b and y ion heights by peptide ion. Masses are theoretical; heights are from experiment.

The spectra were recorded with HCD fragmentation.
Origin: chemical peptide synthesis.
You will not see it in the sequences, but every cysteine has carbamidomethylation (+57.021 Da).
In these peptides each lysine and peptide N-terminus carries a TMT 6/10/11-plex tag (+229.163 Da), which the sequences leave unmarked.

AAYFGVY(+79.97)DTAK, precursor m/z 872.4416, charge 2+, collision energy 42
```
301.207 → 82 = b1
372.244 → 100 = b2
376.276 → 48 = y1
447.313 → 22 = y2
535.308 → 54 = b3
548.361 → 35 = y3
663.387 → 8 = y4
682.376 → 18 = b4
739.398 → 25 = b5
838.466 → 10 = b6
906.417 → 4 = y5
1005.486 → 1 = y6
1062.507 → 4 = y7
1081.496 → 1 = b7
1196.523 → 3 = b8
1209.575 → 2 = y8
```

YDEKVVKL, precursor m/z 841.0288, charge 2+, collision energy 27
```
393.234 → 11 = b1
489.360 → 23 = y2
508.260 → 35 = b2
522.881 → 20 = y5^2
587.402 → 74 = y6^2
588.428 → 24 = y3
596.853 → 11 = b6^2
637.303 → 11 = b3
644.916 → 8 = y7^2
687.497 → 8 = y4
775.482 → 100 = b7^2
1093.629 → 12 = b5
1173.797 → 18 = y6
1192.698 → 12 = b6
1288.824 → 8 = y7
```

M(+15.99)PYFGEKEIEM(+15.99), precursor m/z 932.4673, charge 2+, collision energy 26
```
166.053 → 3 = y1
295.096 → 3 = y2
377.206 → 89 = b1
408.180 → 3 = y3
474.258 → 2 = b2
637.322 → 8 = b3
664.360 → 8 = b7^2
728.881 → 30 = b8^2
744.368 → 28 = y10^2
784.390 → 11 = b4
785.423 → 50 = b9^2
849.944 → 100 = b10^2
894.480 → 14 = y5
970.454 → 9 = b6
1080.544 → 19 = y7
1227.613 → 8 = y8
1327.712 → 3 = b7
1390.676 → 3 = y9
1487.729 → 78 = y10
```